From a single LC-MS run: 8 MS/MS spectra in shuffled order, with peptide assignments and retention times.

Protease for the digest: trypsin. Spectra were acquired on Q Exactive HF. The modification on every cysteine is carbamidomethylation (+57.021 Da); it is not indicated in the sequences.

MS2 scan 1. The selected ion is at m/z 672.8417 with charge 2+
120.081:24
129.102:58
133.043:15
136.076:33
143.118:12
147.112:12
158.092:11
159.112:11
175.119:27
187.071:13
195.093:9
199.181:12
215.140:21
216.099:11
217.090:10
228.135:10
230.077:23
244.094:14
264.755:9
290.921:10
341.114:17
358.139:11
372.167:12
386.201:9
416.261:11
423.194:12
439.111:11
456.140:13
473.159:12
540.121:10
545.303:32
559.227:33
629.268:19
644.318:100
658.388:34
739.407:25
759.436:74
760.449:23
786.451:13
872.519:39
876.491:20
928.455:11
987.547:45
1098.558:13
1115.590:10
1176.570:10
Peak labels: 158.092: y1-NH3, 175.119: y1, 230.077: b2, 358.139: b3, 416.261: y3, 456.140: b4-NH3, 473.159: b4, 545.303: y4, 658.388: y5, 759.436: y6, 872.519: y7, 987.547: y8
Putative IDs:
  DNQDLTLEQIR | near certain, 99%
Recorded at 58.6 min

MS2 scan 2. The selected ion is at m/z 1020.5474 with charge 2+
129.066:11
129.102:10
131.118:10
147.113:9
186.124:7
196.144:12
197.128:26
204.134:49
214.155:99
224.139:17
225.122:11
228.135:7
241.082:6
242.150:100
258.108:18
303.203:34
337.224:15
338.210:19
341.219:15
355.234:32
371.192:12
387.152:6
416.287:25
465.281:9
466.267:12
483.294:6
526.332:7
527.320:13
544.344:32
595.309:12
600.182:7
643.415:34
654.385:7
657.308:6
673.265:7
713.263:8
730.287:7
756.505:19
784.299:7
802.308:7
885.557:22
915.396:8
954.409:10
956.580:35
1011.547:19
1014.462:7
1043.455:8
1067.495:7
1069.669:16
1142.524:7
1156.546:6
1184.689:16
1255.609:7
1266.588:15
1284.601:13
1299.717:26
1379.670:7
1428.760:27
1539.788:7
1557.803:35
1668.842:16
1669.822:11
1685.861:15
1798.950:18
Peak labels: 129.102: y1-H2O, 147.113: y1, 186.124: y2-H2O, 204.134: y2, 214.155: a2, 224.139: b2-H2O, 225.122: b2-NH3, 228.135: int. VQ, 242.150: b2, 258.108: int. QE, 303.203: y3, 337.224: b3-H2O, 338.210: b3-NH3, 341.219: int. IVQ, 355.234: b3, 371.192: int. LQE, 387.152: int. QEE, 416.287: y4, 465.281: b4-H2O, 466.267: b4-NH3, 483.294: b4, 526.332: y10-H2O++, 527.320: y5-NH3, 544.344: y5, 595.309: b5-NH3, 643.415: y6, 756.505: y7, 954.409: b8-NH3, 956.580: y9, 1011.547: parent-H2O++, 1067.495: b9-NH3, 1069.669: y10, 1184.689: y11, 1266.588: b11-H2O, 1284.601: b11, 1299.717: y12, 1379.670: b12-H2O, 1428.760: y13, 1539.788: y14-H2O, 1557.803: y14, 1668.842: y15-NH3, 1685.861: y15, 1798.950: y16
Putative IDs:
  QILQEEDDLAEIVQLVGK | near certain, 99%
Recorded at 121.6 min

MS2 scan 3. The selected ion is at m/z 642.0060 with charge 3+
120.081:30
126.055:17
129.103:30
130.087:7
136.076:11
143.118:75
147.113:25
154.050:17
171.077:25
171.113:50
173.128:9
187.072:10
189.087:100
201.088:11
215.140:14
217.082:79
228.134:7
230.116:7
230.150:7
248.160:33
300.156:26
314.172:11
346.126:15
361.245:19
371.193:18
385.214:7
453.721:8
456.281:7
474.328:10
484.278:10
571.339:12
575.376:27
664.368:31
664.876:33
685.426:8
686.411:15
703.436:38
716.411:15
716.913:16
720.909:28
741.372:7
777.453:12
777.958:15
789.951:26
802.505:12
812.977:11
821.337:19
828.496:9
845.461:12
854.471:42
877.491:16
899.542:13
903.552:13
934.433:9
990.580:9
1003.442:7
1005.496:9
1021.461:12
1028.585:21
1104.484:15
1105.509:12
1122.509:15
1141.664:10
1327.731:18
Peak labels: 120.081: immonium F, 129.103: y1-H2O, 130.087: y1-NH3, 147.113: y1, 189.087: a2, 215.140: int. TL, 217.082: b2, 228.134: int. VQ, 230.116: int. QT, 230.150: y2-H2O, 248.160: y2, 346.126: b3, 361.245: y3, 456.281: int. QTLL, 474.328: y4, 575.376: y5, 685.426: y6-H2O, 686.411: y6-NH3, 703.436: y6, 716.411: y13++, 716.913: y13++ 13C, 789.951: y14++, 802.505: y7, 821.337: b7, 845.461: y15-H2O++, 854.471: y15++, 903.552: y8, 934.433: b8, 990.580: y9, 1003.442: b9-H2O, 1021.461: b9, 1104.484: b10-H2O, 1122.509: b10
Putative IDs:
  SEEFGRDLSTVQTLLTK | near certain, 99%
Recorded at 88.2 min

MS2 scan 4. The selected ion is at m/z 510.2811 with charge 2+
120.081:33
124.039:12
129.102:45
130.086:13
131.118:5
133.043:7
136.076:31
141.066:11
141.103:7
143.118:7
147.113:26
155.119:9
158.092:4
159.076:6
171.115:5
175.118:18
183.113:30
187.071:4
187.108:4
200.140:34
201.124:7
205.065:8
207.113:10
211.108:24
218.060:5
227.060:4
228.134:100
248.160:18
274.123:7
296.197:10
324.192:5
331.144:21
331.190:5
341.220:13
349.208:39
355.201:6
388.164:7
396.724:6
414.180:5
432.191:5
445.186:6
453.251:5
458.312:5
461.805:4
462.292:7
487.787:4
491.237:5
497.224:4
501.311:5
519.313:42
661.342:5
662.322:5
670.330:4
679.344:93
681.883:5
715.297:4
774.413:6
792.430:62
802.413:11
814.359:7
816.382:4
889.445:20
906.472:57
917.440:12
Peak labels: 129.102: y1-H2O, 130.086: y1-NH3, 133.043: immonium C(cam), 143.118: int. GL-CO, 147.113: y1, 171.115: int. GL, 200.140: a2, 211.108: b2-NH3, 218.060: int. CG, 228.134: b2, 248.160: y2, 274.123: int. IC, 324.192: b3-NH3, 331.144: int. ICG, 341.220: b3, 349.208: y3, 388.164: int. NIC, 432.191: int. CGLT, 445.186: int. NICG, 462.292: y4, 519.313: y5, 662.322: y6-NH3, 679.344: y6, 774.413: y7-H2O, 792.430: y7, 889.445: y8-NH3, 906.472: y8
Putative IDs:
  INICGLTTK | near certain, 99%
Recorded at 48.8 min

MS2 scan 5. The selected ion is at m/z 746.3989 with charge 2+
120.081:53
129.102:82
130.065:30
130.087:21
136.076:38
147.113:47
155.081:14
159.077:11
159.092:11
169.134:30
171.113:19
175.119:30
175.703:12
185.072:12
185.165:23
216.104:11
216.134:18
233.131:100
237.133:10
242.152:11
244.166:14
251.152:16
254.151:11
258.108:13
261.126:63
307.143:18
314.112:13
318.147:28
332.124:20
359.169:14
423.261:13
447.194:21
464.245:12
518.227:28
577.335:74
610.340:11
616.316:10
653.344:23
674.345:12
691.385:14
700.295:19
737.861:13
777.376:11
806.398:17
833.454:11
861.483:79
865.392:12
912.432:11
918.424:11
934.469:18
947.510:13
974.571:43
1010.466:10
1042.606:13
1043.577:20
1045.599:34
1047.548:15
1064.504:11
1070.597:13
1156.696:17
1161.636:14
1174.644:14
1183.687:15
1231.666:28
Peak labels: 129.102: y1-H2O, 130.087: y1-NH3, 136.076: immonium Y, 147.113: y1, 155.081: int. PG, 171.113: int. LG, 233.131: a2, 242.152: int. AIG, 254.151: b3-CH4SO, 258.108: int. GEA, 261.126: b2, 318.147: b3, 423.261: y3, 447.194: b4, 518.227: b5, 577.335: y5, 674.345: y6-NH3, 691.385: y6, 861.483: y8, 974.571: y9, 1045.599: y10, 1174.644: y11, 1231.666: y12
Putative IDs:
  M(ox)LGEAIGINPGYLK | near certain, 99%
Recorded at 77.5 min

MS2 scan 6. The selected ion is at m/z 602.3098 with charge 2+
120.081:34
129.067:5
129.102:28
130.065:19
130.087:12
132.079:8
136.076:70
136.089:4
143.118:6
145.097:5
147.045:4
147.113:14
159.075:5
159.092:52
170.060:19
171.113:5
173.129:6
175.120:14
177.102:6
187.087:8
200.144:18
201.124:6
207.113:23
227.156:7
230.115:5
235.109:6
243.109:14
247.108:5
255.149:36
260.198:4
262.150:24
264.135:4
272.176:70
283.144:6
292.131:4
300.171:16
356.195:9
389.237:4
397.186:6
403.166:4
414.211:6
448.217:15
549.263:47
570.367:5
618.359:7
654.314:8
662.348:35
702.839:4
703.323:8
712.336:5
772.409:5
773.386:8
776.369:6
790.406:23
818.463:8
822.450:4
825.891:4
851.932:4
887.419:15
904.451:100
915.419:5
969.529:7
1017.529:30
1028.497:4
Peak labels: 159.075: int. TG, 159.092: immonium W, 175.120: y1, 243.109: int. NQ, 262.150: y2, 272.176: a2, 300.171: b2, 356.195: int. LNQ, 397.186: b3-NH3, 414.211: b3, 448.217: y4, 549.263: y5, 662.348: y6, 773.386: y7-NH3, 790.406: y7, 887.419: y8-NH3, 904.451: y8, 1017.529: y9
Putative IDs:
  WLNQLTGESR | near certain, 99%
Recorded at 54.6 min

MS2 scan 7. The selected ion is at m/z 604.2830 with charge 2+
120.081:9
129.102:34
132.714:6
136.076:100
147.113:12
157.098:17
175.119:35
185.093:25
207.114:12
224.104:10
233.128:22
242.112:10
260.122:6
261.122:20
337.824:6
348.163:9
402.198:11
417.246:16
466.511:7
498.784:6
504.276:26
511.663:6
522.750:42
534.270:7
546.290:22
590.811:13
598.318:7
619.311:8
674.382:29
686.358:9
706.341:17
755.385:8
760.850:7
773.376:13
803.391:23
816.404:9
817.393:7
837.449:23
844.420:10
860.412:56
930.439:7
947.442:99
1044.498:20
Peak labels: 136.076: immonium Y, 157.098: int. PS-CO, 175.119: y1, 185.093: int. PS, 224.104: int. PSG-H2O, 233.128: a2, 242.112: int. PSG, 261.122: b2, 402.198: y7++, 417.246: y3, 504.276: y4, 522.750: y10++, 619.311: y5, 706.341: y6, 803.391: y7, 860.412: y8, 947.442: y9, 1044.498: y10
Putative IDs:
  YPSGPSDSLER | near certain, 99%
Further peaks fit a co-eluting peptide: ASREELSAQYKELER, charge 3, m/z 603.64; its peaks: 546.290: y4, 674.382: y5, 773.376: b7, 837.449: y6, 844.420: b8
Recorded at 29.0 min

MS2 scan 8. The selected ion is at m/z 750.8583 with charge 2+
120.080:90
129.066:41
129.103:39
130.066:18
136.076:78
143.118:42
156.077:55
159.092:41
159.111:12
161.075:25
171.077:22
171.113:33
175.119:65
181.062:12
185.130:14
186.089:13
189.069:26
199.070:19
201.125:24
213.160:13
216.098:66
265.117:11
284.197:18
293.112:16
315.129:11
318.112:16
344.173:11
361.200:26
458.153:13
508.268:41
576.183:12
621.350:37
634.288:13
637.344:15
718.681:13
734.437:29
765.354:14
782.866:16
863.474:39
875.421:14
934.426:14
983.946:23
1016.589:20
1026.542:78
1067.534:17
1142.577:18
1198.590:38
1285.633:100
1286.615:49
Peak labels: 120.080: immonium F, 136.076: immonium Y, 159.092: immonium W, 175.119: y1, 199.070: b2-NH3, 216.098: b2, 265.117: int. YE-CO, 293.112: int. YE, 344.173: y2-NH3, 361.200: y2, 458.153: b5-NH3, 508.268: y3, 621.350: y4, 734.437: y5, 863.474: y6, 1026.542: y7, 1198.590: y9, 1285.633: y10
Putative IDs:
  TNSGDYELLFWR | near certain, 99%
Recorded at 102.3 min